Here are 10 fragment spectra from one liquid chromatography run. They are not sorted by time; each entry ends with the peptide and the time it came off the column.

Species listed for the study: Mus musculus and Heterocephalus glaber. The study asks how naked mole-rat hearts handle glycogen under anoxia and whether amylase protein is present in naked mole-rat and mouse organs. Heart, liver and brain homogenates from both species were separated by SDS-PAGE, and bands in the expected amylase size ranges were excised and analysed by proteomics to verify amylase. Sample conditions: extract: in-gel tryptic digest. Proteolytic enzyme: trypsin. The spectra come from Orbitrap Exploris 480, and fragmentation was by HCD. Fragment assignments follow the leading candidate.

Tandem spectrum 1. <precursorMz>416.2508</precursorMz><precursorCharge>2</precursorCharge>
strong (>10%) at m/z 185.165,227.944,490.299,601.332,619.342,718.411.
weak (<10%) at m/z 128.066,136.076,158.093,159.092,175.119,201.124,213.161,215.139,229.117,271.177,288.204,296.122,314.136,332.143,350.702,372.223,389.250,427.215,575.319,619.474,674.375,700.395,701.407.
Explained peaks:
175.119 y1 +R
288.204 y2 +L
389.250 y3 +T
490.299 y4 +T
619.342 y5 +E
718.411 y6 +V
213.161 b2 +IV
158.093 y1-NH3
271.177 y2-NH3
372.223 y3-NH3
601.332 y5-H2O
700.395 y6-H2O
350.702 y6-H2O²⁺
185.165 a2
201.124 internal-VE-CO
215.139 internal-TL
229.117 internal-VE
314.136 internal-ETT-H2O
332.143 internal-ETT
Rank 1: IVETTLR
Reliability: almost certain, 99%
RT: 22.6 min

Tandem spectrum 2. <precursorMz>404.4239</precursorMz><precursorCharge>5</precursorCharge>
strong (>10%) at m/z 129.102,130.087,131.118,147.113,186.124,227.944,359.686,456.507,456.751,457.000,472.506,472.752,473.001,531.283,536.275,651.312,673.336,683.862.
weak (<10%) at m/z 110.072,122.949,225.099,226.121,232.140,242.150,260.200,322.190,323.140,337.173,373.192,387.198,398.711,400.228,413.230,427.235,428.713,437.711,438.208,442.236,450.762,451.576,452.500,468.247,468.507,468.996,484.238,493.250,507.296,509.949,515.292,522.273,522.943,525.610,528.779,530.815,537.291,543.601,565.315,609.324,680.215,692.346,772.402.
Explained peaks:
147.113 y1 +K
260.200 y2 +L
536.275 y4 +EM[Oxidation]
673.336 y5 +H
337.173 y5²⁺
772.402 y6 +V
507.296 y8²⁺ +LK
427.235 y10³⁺ +HE
683.862 y11²⁺ +S
531.283 y13³⁺ +PQ
242.150 b2 +LQ
129.102 y1-H2O
130.087 y1-NH3
442.236 y7-NH3²⁺
110.072 immonium H
Rank 1: LQGKPQSHELKVHEM[Oxidation]LK
Reliability: almost certain, 99%
RT: 17.8 min

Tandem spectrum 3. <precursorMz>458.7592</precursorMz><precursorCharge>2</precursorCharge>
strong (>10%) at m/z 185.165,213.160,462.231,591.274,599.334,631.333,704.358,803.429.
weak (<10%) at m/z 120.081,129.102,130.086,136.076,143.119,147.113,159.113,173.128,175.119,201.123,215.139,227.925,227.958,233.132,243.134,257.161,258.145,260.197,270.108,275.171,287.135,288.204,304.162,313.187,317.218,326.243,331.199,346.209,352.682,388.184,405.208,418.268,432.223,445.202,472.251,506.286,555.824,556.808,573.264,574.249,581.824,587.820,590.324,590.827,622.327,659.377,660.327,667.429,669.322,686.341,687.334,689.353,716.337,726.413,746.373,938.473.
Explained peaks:
175.119 y1 +R
304.162 y2 +E
405.208 y3 +T
462.231 y4 +G
591.274 y5 +E
704.358 y6 +L
352.682 y6²⁺
803.429 y7 +V
213.160 b2 +IV
326.243 b3 +L
287.135 y2-NH3
388.184 y3-NH3
445.202 y4-NH3
573.264 y5-H2O
574.249 y5-NH3
686.341 y6-H2O
687.334 y6-NH3
185.165 a2
215.139 internal-LE-CO
243.134 internal-LE
Rank 1: IVLEGTER
Reliability: almost certain, 99%
RT: 24.0 min

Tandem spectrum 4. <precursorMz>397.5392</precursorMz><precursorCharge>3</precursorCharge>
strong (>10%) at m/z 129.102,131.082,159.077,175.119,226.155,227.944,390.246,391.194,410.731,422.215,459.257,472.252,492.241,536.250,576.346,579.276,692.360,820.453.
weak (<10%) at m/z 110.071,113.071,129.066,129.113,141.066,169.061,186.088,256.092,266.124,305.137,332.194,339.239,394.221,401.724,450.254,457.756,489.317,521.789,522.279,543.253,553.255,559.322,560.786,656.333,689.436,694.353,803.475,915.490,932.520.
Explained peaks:
175.119 y1 +R
391.194 y3 +TD
492.241 y4 +T
579.276 y5 +S
692.360 y6 +L
820.453 y7 +K
410.731 y7²⁺
459.257 y8²⁺ +P
159.077 b2 +AS
401.724 y7-H2O²⁺
450.254 y8-H2O²⁺
141.066 b2-H2O
256.092 b3-H2O
131.082 a2
226.155 internal-PK
339.239 internal-PKL
129.113 immonium R
Rank 1: ASDPKLSTTDR
Reliability: almost certain, 99%
Likely also present: AGQENISVSKR [z=3] - b2 129.066, y3 390.246, y4 489.317, y5 576.346, y6 689.436, y7 803.475, y8 932.520
RT: 13.4 min

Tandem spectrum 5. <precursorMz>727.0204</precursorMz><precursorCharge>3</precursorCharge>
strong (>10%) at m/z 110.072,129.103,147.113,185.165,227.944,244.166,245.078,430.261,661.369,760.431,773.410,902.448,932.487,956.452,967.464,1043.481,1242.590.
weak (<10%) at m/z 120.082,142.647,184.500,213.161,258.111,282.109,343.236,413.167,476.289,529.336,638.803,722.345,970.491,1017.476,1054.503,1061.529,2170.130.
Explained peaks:
147.113 y1 +K
244.166 y2 +P
343.236 y3 +V
529.336 y5 +VS
773.410 y7 +DE
902.448 y8 +E
1017.476 y9 +D
476.289 b4
661.369 b6 +QG
760.431 b7 +V
932.487 b9 +GD
1061.529 b10 +E
129.103 y1-H2O
245.078 internal-DE
120.082 immonium F
Rank 1: KVTFQGVGDETDEDEVSVPK
Reliability: almost certain, 99%
RT: 36.2 min

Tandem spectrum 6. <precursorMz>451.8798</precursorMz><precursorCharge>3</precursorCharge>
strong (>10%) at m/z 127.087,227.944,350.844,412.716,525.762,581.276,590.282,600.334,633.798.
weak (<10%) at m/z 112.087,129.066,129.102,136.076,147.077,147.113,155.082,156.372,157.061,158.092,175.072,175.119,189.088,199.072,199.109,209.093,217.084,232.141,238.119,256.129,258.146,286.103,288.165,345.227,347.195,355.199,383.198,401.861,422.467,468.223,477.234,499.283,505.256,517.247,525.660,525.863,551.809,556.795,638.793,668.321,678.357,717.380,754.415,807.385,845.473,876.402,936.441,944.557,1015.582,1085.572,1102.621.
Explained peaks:
175.119 y1 +R
232.141 y2 +G
345.227 y3 +L
505.256 y4 +C[Carbamidomethyl]
668.321 y5 +Y
412.716 y6²⁺ +R
477.234 y7²⁺ +E
525.762 y8²⁺ +P
350.844 y8³⁺
590.282 y9²⁺ +E
633.798 y10²⁺ +S
175.072 b2 +SS
158.092 y1-NH3
807.385 y6-NH3
936.441 y7-NH3
468.223 y7-H2O²⁺
517.247 y8-NH3²⁺
581.276 y9-H2O²⁺
157.061 b2-H2O
286.103 b3-H2O
147.077 a2
112.087 immonium R-NH3
136.076 immonium Y
Rank 1: SSEPERYC[Carbamidomethyl]LGR
Reliability: almost certain, 99%
RT: 20.6 min

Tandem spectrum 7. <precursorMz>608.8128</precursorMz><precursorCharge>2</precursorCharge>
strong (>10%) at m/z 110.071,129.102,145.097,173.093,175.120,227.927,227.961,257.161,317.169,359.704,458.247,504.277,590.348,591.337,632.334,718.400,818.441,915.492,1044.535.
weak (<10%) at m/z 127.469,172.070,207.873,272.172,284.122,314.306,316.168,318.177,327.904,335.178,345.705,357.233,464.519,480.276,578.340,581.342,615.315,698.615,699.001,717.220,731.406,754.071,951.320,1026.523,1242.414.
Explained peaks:
175.120 y1 +R
504.277 y4 +SLE
632.334 y5 +Q
731.406 y6 +V
818.441 y7 +S
915.492 y8 +P
458.247 y8²⁺
1044.535 y9 +E
173.093 b2 +TA
615.315 y5-NH3
1026.523 y9-H2O
284.122 b3-H2O
145.097 a2
Rank 1: TAEPSVQSLER
Reliability: almost certain, 99%
RT: 28.6 min

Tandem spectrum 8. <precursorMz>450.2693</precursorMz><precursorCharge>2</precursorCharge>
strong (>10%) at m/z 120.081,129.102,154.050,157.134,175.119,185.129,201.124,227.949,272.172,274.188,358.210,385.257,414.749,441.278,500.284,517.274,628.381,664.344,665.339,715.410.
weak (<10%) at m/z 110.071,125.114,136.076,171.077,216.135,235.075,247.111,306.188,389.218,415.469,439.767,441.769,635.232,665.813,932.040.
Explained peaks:
175.119 y1 +R
272.172 y2 +P
385.257 y3 +L
500.284 y4 +D
628.381 y5 +K
715.410 y6 +S
358.210 y6²⁺
414.749 y7²⁺ +L
185.129 b2 +AL
157.134 a2
201.124 internal-LS
216.135 internal-SK
Rank 1: ALSKDLPR
Reliability: almost certain, 99%
RT: 19.5 min

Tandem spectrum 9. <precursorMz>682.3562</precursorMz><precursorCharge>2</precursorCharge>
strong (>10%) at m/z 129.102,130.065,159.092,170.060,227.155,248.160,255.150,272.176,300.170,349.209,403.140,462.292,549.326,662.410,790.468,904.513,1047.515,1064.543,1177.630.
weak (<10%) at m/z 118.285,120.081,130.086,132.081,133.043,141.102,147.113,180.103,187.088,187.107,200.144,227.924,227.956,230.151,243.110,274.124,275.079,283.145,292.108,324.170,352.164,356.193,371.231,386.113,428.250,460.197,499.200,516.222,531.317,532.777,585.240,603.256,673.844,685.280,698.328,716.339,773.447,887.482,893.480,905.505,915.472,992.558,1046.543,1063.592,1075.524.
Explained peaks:
147.113 y1 +K
248.160 y2 +T
349.209 y3 +T
462.292 y4 +L
549.326 y5 +S
662.410 y6 +L
790.468 y7 +Q
904.513 y8 +N
1064.543 y9 +C[Carbamidomethyl]
532.777 y9²⁺
1177.630 y10 +I
300.170 b2 +WI
460.197 b3 +C[Carbamidomethyl]
129.102 y1-H2O
130.086 y1-NH3
230.151 y2-H2O
531.317 y5-H2O
773.447 y7-NH3
887.482 y8-NH3
1047.515 y9-NH3
685.280 b5-NH3
272.176 a2
673.844 p-NH3²⁺
243.110 internal-NQ
274.124 internal-IC[Carbamidomethyl]
275.079 internal-C[Carbamidomethyl]N
356.193 internal-NQL
403.140 internal-C[Carbamidomethyl]NQ
516.222 internal-IC[Carbamidomethyl]NQ
133.043 immonium C(cam)
159.092 immonium W
Rank 1: WIC[Carbamidomethyl]NQLSLTTK
Reliability: almost certain, 99%
RT: 40.6 min

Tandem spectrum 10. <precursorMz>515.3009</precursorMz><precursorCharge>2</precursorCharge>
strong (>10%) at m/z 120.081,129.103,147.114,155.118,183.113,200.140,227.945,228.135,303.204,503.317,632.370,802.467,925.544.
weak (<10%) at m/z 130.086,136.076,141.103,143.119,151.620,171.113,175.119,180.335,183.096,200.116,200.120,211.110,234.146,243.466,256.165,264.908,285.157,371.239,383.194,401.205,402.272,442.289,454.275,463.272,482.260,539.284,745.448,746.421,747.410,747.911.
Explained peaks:
147.114 y1 +K
303.204 y3 +GV
402.272 y4 +V
503.317 y5 +T
632.370 y6 +E
745.448 y7 +L
802.467 y8 +G
228.135 b2 +NI
285.157 b3 +G
129.103 y1-H2O
130.086 y1-NH3
211.110 b2-NH3
200.140 a2
143.119 internal-IG-CO
171.113 internal-IG
256.165 internal-VGV
401.205 internal-GLET
Rank 1: NIGLETVGVK
Reliability: almost certain, 99%
RT: 37.1 min